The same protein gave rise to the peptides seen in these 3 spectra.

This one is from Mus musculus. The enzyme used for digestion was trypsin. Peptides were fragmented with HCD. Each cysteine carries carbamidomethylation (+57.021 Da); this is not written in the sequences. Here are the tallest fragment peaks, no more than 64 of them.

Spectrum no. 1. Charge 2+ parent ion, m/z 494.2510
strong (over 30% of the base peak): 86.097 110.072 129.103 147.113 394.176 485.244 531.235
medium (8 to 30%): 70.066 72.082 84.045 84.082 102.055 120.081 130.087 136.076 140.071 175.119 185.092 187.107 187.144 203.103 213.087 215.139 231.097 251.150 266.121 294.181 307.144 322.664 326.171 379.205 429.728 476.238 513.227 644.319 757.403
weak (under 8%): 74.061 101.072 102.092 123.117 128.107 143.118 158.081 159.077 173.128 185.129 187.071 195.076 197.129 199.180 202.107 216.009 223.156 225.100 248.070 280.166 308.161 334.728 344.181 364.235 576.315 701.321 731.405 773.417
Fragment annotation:
- 74.061: immonium T
- 84.045: immonium E-H2O
- 84.082: immonium K-NH3
- 86.097: immonium L/I
- 102.055: a1
- 110.072: immonium H
- 129.103: y1-H2O
- 130.087: y1-NH3
- 147.113: y1
- 187.144: internal TL-CO
- 197.129: internal TL-H2O
- 203.103: a2
- 213.087: b2-H2O
- 215.139: internal TL
- 223.156: internal LH-CO
- 225.100: internal HS
- 231.097: b2
- 248.070: internal SC
- 251.150: internal LH
- 266.121: y4 2+
- 307.144: y2
- 322.664: y5 2+
- 326.171: b3-H2O
- 344.181: b3
- 364.235: internal LLH
- 379.205: y6 2+
- 394.176: y3
- 429.728: y7 2+
- 485.244: prec-H2O 2+
- 513.227: y4-H2O
- 531.235: y4
- 576.315: b5-H2O
- 644.319: y5
- 757.403: y6
Best hit: ETLLHSCK
Certainty: 99%

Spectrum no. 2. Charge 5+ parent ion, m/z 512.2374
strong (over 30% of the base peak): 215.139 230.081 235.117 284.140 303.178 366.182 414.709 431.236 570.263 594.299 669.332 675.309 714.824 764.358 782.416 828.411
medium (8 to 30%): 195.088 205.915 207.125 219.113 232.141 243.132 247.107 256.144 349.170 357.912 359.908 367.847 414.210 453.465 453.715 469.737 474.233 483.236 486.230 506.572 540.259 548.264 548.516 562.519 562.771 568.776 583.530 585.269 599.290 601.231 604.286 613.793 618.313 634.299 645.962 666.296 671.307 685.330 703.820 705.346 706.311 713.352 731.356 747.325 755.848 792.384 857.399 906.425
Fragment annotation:
- 195.088: internal GH
- 207.125: internal HP-CO
- 232.141: y2
- 235.117: internal HP
- 247.107: b2-CH4SO
- 256.144: internal PW-CO
- 284.140: internal PW
- 303.178: y3
- 366.182: y6 2+
- 414.210: y4-NH3
- 414.709: y7 2+
- 431.236: y4
- 483.236: y8 2+
- 540.259: y9 2+
- 585.269: internal PWVSD
- 594.299: y5
- 604.286: y15 3+
- 613.793: y10 2+
- 666.296: b12 2+
- 671.307: y11 2+
- 706.311: y12-NH3 2+
- 714.824: y12 2+
- 731.356: y6
- 747.325: b7
- 755.848: y13-NH3 2+
- 764.358: y13 2+
- 828.411: y7
- 857.399: y14 2+
Best hit: YM(+15.99)GHGGKPWVSDFNHPHYQAGR
Certainty: 95%

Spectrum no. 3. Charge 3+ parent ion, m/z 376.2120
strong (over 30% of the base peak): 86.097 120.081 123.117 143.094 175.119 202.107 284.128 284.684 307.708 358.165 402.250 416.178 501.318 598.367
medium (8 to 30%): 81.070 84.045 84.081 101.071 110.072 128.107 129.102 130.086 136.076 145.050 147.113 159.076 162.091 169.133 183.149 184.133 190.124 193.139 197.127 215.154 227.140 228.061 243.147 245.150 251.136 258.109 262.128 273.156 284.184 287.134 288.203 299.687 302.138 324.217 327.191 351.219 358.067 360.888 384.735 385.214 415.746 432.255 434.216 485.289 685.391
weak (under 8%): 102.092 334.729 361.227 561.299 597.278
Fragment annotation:
- 84.045: immonium E-H2O
- 86.097: immonium L/I
- 101.071: immonium Q
- 159.076: b2
- 175.119: y1
- 287.134: b3
- 288.203: y2
- 299.687: y5 2+
- 402.250: y3
- 416.178: b4
- 501.318: y4
- 598.367: y5
Best hit: TGQEIPVNLR
Certainty: 99%

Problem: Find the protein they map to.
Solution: Cytosolic non-specific dipeptidase (Cndp2, Q9D1A2).

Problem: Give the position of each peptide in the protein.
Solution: TGQEIPVNLR (150-159), ETLLHSCK (294-301), YMGHGGKPWVSDFNHPHYQAGR (377-398).

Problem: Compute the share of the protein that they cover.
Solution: 8% coverage, from 40 of 475 residues.